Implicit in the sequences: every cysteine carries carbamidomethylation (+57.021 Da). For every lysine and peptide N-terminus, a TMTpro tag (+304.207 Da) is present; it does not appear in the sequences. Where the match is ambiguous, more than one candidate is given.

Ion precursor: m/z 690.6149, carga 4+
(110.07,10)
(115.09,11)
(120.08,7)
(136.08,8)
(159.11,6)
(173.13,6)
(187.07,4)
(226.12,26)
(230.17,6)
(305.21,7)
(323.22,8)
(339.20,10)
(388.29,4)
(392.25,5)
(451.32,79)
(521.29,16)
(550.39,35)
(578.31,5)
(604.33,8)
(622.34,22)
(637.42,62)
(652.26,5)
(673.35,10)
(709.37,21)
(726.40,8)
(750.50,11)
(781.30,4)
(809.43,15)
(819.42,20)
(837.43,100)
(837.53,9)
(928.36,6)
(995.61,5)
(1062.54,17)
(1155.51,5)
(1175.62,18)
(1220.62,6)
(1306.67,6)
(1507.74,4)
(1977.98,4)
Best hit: SETSQPQLMNSAGEGTSLSVK (confidence 0.99)
Modifications: only the fixed ones
Theoretical neutral mass: 2758.4304 Da
Error: +0.0 ppm
Share of listed intensity explained: 79%
Backbone bonds with an ion: 14 of 20
Protein: NAC alpha domain containing (Nacad, A0ABK0L8A8)
Protein positions: 1228-1248
Organism: Rattus norvegicus
Neutral mass: 2758.430 Da
Matched peaks:
y1	451.32
y2	550.39
y3	637.42
y4	750.50
y7	995.61
b1	392.25
b2	521.29
b3	622.34
b4	709.37
b5	837.43
b7	1062.54
b8	1175.62
b9	1306.67
b11	1507.74
b3-H2O	604.33
b5-H2O	819.42
a5	809.43
internal GE	187.07
internal QP	226.12
internal PQL	339.20
cleaved tag	305.21

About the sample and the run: Material from Rattus norvegicus was analysed. Sample details: material: hippocampus; time: young adult (8 weeks old at start); tmt mix: ethanol gavage and water gavage rats; fraction: 22. Protease used: trypsin. The experiment used Q Exactive HF as its mass spectrometer.